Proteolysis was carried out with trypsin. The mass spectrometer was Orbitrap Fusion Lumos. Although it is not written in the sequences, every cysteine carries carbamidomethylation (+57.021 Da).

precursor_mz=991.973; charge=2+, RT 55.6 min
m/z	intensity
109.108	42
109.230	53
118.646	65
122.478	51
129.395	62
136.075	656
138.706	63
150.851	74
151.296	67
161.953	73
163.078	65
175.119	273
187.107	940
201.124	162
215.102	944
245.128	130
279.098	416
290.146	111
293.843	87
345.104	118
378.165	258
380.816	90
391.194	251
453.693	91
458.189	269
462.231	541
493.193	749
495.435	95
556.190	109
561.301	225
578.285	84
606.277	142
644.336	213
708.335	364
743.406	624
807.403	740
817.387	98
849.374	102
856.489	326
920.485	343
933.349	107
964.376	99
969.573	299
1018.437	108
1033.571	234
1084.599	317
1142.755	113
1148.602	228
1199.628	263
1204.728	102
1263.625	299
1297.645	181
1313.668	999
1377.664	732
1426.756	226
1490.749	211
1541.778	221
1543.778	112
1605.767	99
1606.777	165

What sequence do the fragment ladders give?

Precursor m/z 991.973, charge 2+, neutral mass 1981.931 Da.

y series, C-terminal end first, starting from the mass of water plus a proton (19.018):
y1 175.119: +156.101 = R
y2 290.146: +115.027 = D
y3 391.194: +101.048 = T
y4 462.231: +71.037 = A
y5 561.301: +99.070 = V
y6 708.335: +147.034 = M(+15.99)
y7 807.403: +99.068 = V
y8 920.485: +113.082 = L/I
y9 1033.571: +113.086 = L/I
y10 1148.602: +115.031 = D
y11 1263.625: +115.023 = D
y12 1377.664: +114.039 = N
y13 1490.749: +113.085 = L/I
y14 1605.767: +115.018 = D
Final y -> MH+: 377.17 = residues not identified by this step

From the N-terminus, the b series, with one proton (1.007) as its origin:
b2 215.102: +214.095 = possibly D + V (order not shown)
b3 378.165: +163.063 = Y
b4 493.193: +115.028 = D
b5 606.277: +113.084 = L/I

These singly charged ions give only part of the sequence: <gap 214.095>YDLNDDLLVM[Oxidation]VATDR. Read L as L or I.

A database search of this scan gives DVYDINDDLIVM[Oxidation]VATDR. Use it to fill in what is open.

214.095 Da is DV, whose residues add up to 214.095.
Calculated mass 1981.930 Da; observed 1981.931 Da.

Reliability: 0.99
Fragment annotation: {"136.075": "imm Y", "175.119": "y1", "187.107": "a2", "215.102": "b2", "279.098": "YD internal", "290.146": "y2", "345.104": "NDD internal", "378.165": "b3", "391.194": "y3", "458.189": "DIND internal", "462.231": "y4", "493.193": "b4", "561.301": "y5", "578.285": "a5", "606.277": "b5", "644.336": "y6-CH4SO", "708.335": "y6", "743.406": "y7-CH4SO", "807.403": "y7", "856.489": "y8-CH4SO", "920.485": "y8", "933.349": "b8-NH3", "969.573": "y9-CH4SO", "1033.571": "y9", "1084.599": "y10-CH4SO", "1148.602": "y10", "1199.628": "y11-CH4SO", "1263.625": "y11", "1313.668": "y12-CH4SO", "1377.664": "y12", "1426.756": "y13-CH4SO", "1490.749": "y13", "1541.778": "y14-CH4SO", "1605.767": "y14", "1606.777": "y14 isotope"}